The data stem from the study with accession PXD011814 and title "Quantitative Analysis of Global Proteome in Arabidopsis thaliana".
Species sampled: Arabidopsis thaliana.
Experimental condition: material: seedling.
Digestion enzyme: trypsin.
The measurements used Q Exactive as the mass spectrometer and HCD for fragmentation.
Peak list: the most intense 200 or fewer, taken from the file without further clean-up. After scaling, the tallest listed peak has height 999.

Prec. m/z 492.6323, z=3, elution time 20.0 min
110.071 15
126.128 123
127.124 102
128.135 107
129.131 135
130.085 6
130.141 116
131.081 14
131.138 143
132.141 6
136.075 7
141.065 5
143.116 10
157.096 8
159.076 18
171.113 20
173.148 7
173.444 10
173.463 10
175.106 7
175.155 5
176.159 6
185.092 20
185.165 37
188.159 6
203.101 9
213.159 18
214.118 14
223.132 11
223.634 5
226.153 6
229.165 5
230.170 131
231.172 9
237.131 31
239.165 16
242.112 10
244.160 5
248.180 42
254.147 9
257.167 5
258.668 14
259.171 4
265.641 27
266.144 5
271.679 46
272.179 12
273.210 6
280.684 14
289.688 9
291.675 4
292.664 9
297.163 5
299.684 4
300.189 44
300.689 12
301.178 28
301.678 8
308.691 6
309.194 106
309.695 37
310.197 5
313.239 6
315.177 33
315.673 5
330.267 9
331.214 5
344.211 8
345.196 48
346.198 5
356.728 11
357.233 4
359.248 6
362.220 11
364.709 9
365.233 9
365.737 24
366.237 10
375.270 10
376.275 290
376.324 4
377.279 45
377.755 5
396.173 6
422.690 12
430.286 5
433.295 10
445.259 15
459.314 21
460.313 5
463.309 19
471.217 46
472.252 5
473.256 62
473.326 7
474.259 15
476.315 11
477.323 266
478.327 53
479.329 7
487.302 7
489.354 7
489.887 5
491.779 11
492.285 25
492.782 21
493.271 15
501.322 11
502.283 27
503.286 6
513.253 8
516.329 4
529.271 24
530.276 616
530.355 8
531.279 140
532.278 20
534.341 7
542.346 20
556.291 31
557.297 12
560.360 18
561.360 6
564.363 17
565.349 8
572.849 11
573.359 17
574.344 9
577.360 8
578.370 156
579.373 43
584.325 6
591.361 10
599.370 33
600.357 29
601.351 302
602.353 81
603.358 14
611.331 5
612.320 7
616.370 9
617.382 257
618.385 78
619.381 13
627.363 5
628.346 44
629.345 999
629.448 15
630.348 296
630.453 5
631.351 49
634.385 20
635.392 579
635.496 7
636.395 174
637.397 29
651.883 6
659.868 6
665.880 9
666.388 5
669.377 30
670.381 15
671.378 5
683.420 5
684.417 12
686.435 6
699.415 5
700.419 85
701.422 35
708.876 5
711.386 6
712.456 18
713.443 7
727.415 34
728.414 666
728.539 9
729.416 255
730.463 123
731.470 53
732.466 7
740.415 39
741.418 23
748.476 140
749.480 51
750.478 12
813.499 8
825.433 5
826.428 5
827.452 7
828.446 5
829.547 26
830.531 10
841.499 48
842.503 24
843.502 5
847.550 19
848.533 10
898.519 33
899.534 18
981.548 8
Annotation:
ion	m/z
y1 +K[+229.1629]	376.275
y2 +T	477.323
y2^2	239.165
y3 +T	578.370
y3^2	289.688
y4 +G	635.392
y5 +L	748.476
y6 +V	847.550
b1 +[+229.1629]-D	345.196
b2 +Q	473.256
b3 +G	530.276
b4 +V	629.345
b5 +V	728.414
b6 +L	841.499
b7 +G	898.519
y1-NH3	359.248
y2-H2O	459.314
y3-H2O	560.360
y3-H2O^2	280.684
y4-H2O	617.382
y4-H2O^2	309.194
y5-H2O	730.463
y5-H2O^2	365.737
b3-NH3	513.253
b4-H2O	611.331
b4-NH3	612.320
b5-NH3	711.386
b8-H2O	981.548
a2	445.259
a3	502.283
a4	601.351
a5	700.419
a6	813.499
internal GT-CO	131.081
internal GT-H2O	141.065
internal LG-CO	143.116
internal GV	157.096
internal GT	159.076
internal LG	171.113
internal TT-CO	175.106
internal TT-H2O	185.092
internal VL-CO	185.165
internal TT	203.101
internal VL	213.159
whole tag	230.170
reporter	126.128
reporter	127.124
reporter	128.135
reporter	129.131
reporter	130.141
reporter	131.138
reporter isotope	132.141
whole tag isotope	231.172
y4-H2O^2 isotope	309.695
y4-H2O^2 2nd isotope	310.197
b1 isotope	346.198
y5-H2O^2 isotope	366.237
y1 isotope	377.279
y2-H2O isotope	460.313
b2 isotope	474.259
y2 isotope	478.327
y2 2nd isotope	479.329
a3 isotope	503.286
b3 isotope	531.279
b3 2nd isotope	532.278
y3-H2O isotope	561.360
y3 isotope	579.373
a4 isotope	602.353
a4 2nd isotope	603.358
y4-H2O isotope	618.385
b4 isotope	630.348
b4 2nd isotope	631.351
y4 isotope	636.395
y4 2nd isotope	637.397
a5 isotope	701.422
b5 isotope	729.416
y5-H2O isotope	731.470
y5 isotope	749.480
y5 2nd isotope	750.478
b6 isotope	842.503
b6 2nd isotope	843.502
Proposed peptide: [+229.1629]-DQGVVLGTTK[+229.1629], probability 99%
Formula: C59[13C]8H116N14[15N]2O20; Error: -0.7 ppm; Share of listed intensity explained: 83%; Bonds covered: 9 of 9; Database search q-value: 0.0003; Species: Arabidopsis thaliana; Observed mass: 1474.875 Da; Order not shown by the fragments: none